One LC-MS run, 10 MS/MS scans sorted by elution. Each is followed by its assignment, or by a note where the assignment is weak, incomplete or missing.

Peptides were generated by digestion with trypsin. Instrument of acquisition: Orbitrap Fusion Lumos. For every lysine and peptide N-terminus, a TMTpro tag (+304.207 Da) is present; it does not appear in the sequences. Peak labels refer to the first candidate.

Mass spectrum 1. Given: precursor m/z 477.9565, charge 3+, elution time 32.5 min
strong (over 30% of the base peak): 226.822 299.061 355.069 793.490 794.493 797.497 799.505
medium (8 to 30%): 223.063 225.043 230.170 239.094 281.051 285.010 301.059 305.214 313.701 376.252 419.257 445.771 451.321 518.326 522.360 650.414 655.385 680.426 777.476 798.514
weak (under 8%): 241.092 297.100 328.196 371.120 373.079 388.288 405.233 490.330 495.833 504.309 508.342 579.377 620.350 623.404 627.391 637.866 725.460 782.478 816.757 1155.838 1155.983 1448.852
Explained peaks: [(305.214, "tag ion"), (328.196, "b_3++"), (405.233, "b_5++"), (419.257, "b_1"), (451.321, "y_1"), (490.330, "a_2"), (518.326, "b_2"), (522.360, "y_2"), (623.404, "y_3"), (627.391, "a_3"), (655.385, "b_3"), (680.426, "y_4"), (777.476, "y_5")]
Match: NVHPGTAK
Probability correct: 99%
Share of listed intensity explained: 20%
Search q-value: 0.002

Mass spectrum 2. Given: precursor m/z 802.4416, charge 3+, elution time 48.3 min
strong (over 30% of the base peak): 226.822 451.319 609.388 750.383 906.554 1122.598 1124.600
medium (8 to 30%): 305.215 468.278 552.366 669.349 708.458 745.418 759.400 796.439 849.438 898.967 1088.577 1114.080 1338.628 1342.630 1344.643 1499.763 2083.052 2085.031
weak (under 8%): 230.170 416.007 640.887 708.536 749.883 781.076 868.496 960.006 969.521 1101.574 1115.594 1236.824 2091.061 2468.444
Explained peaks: [(305.215, "tag ion"), (451.319, "y_1"), (468.278, "b_1"), (552.366, "y_2"), (609.388, "y_3"), (669.349, "b_3"), (708.458, "y_4"), (750.383, "b_8++"), (796.439, "precursor-H2O+++"), (849.438, "b_10++"), (898.967, "b_11++"), (906.554, "y_6"), (969.521, "y_13++"), (1499.763, "b_8")]
Match: YSNGKN(-17.03)EDPTVGTK
Probability correct: 60%
Other candidates: YSN(-17.03)GKNEDPTVGTK [5%]
The site of the modification is ambiguous.

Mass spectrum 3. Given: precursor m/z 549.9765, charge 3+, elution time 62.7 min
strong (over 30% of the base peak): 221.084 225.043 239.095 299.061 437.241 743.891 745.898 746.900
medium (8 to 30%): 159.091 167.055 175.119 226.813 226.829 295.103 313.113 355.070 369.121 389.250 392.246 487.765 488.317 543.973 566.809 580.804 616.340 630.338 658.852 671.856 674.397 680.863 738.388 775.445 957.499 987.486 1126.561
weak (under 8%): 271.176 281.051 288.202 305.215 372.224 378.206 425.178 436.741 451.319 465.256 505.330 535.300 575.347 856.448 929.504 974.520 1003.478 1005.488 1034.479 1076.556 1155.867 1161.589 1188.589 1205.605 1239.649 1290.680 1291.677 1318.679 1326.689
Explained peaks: [(159.091, "W immonium"), (175.119, "y_1"), (271.176, "y_2-NH3"), (288.202, "y_2"), (305.215, "tag ion"), (372.224, "y_3-NH3"), (389.250, "y_3"), (392.246, "b_1"), (437.241, "b_5++"), (487.765, "b_6++"), (488.317, "y_4"), (505.330, "b_2"), (543.973, "precursor-H2O+++"), (580.804, "b_7++"), (630.338, "b_8++"), (671.856, "b_9-H2O++"), (674.397, "y_5"), (680.863, "b_9++"), (775.445, "y_6"), (856.448, "b_5-NH3"), (957.499, "b_6-NH3"), (974.520, "b_6"), (987.486, "y_8"), (1126.561, "y_9-NH3"), (1239.649, "y_10-NH3")]
Match: SLRDD(-18.01)TWVTLR
Probability correct: 45%
Other candidates: SLRD(-18.01)DTWVTLR [40%]
The site of the modification is ambiguous.

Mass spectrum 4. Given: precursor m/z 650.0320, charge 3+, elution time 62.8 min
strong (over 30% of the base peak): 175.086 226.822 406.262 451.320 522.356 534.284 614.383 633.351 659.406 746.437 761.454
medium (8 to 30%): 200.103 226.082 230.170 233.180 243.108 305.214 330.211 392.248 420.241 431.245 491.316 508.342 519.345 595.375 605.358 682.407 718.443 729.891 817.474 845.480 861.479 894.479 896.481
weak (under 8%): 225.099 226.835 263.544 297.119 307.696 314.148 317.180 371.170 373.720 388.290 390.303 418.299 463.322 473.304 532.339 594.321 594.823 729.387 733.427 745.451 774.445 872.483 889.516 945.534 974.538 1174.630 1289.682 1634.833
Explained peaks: [(305.214, "tag ion"), (330.211, "y_3++"), (371.170, "PAW(+15.99) internal"), (392.248, "b_1"), (451.320, "y_1"), (463.322, "a_2"), (473.304, "b_2-H2O"), (491.316, "b_2"), (522.356, "y_2"), (659.406, "b_4"), (729.387, "y_10++"), (774.445, "y_4"), (845.480, "y_5"), (861.479, "b_5"), (974.538, "precursor++"), (1174.630, "b_8"), (1289.682, "b_9")]
Match: SVPAW(+15.99)LEADHAK
Probability correct: 65%
Other candidates: SVP(+15.99)AWLEADHAK [5%]
The site of the modification is ambiguous.

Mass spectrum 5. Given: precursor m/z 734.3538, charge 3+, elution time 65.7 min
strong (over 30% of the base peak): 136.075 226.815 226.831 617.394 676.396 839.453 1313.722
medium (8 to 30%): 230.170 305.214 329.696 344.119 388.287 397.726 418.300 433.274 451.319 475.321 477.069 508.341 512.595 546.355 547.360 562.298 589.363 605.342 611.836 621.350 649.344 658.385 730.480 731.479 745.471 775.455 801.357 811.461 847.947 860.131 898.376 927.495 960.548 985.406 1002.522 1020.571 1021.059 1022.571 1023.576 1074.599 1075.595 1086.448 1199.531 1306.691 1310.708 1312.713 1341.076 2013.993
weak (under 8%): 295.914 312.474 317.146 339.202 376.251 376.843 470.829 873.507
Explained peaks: [(136.075, "Y immonium"), (305.214, "tag ion"), (475.321, "b_2"), (589.363, "b_3"), (658.385, "b_4-H2O"), (676.396, "b_4"), (801.357, "y_7"), (811.461, "a_5"), (839.453, "b_5"), (898.376, "y_8"), (985.406, "y_9"), (1002.522, "b_6"), (1086.448, "y_10"), (1199.531, "y_11")]
Match: GINSYYLTSD(-18.01)GSTMSYR
Probability correct: 75%
Other candidates: GINSYYLTS(-18.01)DGSTMSYR [10%]
The site of the modification is ambiguous.

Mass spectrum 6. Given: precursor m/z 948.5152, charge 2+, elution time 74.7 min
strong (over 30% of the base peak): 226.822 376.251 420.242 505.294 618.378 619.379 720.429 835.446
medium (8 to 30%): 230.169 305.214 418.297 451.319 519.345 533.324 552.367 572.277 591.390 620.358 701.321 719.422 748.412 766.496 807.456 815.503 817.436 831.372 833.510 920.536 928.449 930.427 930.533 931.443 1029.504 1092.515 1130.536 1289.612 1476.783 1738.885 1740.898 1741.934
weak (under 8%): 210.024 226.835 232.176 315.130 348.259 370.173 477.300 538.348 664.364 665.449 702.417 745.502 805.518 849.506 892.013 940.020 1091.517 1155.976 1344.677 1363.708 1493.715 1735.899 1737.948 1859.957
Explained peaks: [(305.214, "tag ion"), (420.242, "b_1"), (451.319, "y_1"), (533.324, "b_2"), (552.367, "y_2"), (664.364, "b_3"), (665.449, "y_3"), (766.496, "y_4"), (1130.536, "b_7"), (1344.677, "b_9"), (1363.708, "y_9"), (1476.783, "y_10")]
Match: N(+0.98)LMTSYDTLTK
Probability correct: 99%
Share of listed intensity explained: 17%
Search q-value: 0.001

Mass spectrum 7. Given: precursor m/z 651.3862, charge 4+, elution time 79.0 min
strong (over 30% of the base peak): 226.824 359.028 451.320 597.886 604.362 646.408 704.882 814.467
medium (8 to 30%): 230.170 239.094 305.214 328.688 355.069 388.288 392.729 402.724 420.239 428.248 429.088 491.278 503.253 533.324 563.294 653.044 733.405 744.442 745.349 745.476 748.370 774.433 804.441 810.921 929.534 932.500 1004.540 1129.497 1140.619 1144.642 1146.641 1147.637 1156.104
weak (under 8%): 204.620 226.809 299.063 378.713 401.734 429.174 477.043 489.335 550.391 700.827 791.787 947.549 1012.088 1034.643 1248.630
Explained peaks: [(305.214, "tag ion"), (420.239, "b_1"), (451.320, "y_1"), (533.324, "b_2"), (550.391, "y_2"), (597.886, "y_5++"), (646.408, "b_3"), (653.044, "y_12+++"), (744.442, "y_8++"), (745.476, "b_4"), (929.534, "y_11++")]
Match: DIIVEQLGVDPDKVK plus a sodium ion in place of a proton (+21.982 Da), site not determined
Probability correct: 90%
From protein: Acyl carrier protein (acpP, Q6MLJ8)
Taxon: Bdellovibrio bacteriovorus

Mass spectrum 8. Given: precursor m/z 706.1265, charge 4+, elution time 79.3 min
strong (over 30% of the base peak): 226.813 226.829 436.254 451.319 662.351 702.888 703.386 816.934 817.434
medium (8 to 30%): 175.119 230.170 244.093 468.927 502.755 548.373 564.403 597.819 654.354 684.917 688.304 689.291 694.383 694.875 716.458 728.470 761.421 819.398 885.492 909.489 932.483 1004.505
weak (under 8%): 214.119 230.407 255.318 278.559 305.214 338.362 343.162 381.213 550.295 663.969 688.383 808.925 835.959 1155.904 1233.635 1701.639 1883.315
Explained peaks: [(175.119, "y_1"), (305.214, "tag ion"), (343.162, "EVN internal"), (436.254, "b_1"), (468.927, "y_13+++"), (597.819, "y_11++"), (662.351, "b_3"), (702.888, "y_13++"), (703.386, "y_13++ iso1"), (761.421, "b_4"), (816.934, "y_15++"), (817.434, "y_15++ iso1"), (1004.505, "b_6")]
Match: MPEVNEAIPMPLGHGALEIGERR selected as M+1
Probability correct: 90%
Share of listed intensity explained: 46%
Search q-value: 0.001

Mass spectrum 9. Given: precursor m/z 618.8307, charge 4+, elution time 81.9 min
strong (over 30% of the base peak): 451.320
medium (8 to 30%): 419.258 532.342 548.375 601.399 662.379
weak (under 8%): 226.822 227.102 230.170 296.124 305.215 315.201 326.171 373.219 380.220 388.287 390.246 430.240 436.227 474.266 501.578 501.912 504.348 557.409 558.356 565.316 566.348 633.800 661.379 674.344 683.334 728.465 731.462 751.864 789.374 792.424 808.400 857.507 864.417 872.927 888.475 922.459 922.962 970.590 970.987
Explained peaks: [(305.215, "tag ion"), (326.171, "PVE internal"), (373.219, "y_3"), (419.258, "b_1"), (474.266, "y_4"), (501.578, "y_13+++"), (501.912, "y_13+++ iso1"), (504.348, "a_2"), (532.342, "b_2"), (601.399, "a_3"), (633.800, "y_11++"), (674.344, "y_6"), (683.334, "y_12++"), (728.465, "b_4"), (751.864, "y_13++"), (789.374, "y_7"), (808.400, "y_14++"), (857.507, "b_5"), (864.417, "y_15-NH3++"), (872.927, "y_15++"), (922.459, "y_16++"), (922.962, "y_16++ iso1"), (970.590, "b_6"), (970.987, "y_17++")]
Match: NIPVELHVLLNDDAETPTR plus a sodium ion in place of a proton (+21.982 Da), site not determined
Probability correct: 90%

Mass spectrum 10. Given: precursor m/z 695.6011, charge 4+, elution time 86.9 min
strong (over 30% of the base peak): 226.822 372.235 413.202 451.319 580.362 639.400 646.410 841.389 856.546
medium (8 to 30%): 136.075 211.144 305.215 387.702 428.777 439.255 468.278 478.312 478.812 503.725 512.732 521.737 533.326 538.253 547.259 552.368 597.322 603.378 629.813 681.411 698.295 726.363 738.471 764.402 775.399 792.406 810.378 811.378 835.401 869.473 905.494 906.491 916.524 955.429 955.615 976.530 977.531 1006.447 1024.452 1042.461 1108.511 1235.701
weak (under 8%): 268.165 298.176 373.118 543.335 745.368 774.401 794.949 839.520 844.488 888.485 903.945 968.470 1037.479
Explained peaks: -
Match: no confident match